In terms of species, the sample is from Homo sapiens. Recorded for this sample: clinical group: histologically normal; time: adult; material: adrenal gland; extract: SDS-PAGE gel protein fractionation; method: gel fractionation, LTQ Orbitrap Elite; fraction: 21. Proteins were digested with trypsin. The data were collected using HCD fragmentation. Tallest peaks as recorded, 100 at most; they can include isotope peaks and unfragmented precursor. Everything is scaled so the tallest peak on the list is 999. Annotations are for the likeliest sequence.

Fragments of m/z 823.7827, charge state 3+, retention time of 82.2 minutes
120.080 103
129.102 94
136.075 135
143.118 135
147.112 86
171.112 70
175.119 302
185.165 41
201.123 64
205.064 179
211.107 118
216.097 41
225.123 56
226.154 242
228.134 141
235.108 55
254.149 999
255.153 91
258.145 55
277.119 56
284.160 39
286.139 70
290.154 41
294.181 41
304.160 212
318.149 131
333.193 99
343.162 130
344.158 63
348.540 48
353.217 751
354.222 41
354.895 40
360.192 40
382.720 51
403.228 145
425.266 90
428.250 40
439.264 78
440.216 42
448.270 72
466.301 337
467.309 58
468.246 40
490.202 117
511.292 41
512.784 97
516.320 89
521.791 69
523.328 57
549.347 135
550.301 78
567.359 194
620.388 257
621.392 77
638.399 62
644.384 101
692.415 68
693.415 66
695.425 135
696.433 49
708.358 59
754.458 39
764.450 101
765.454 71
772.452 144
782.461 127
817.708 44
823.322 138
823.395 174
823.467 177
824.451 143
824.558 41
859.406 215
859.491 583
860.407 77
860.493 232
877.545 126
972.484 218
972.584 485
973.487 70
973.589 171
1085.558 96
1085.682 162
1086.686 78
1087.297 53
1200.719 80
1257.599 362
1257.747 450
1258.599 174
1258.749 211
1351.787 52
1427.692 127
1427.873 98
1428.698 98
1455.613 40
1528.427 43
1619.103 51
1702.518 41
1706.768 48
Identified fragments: 175.119 -> y1 +R | 304.160 -> y2 +E | 403.228 -> y3 +V | 516.320 -> y4 +L
First choice: (ac)-VQVLTAGSLMGLGDIISQQLVER
Reliability: tentative
Close rivals: -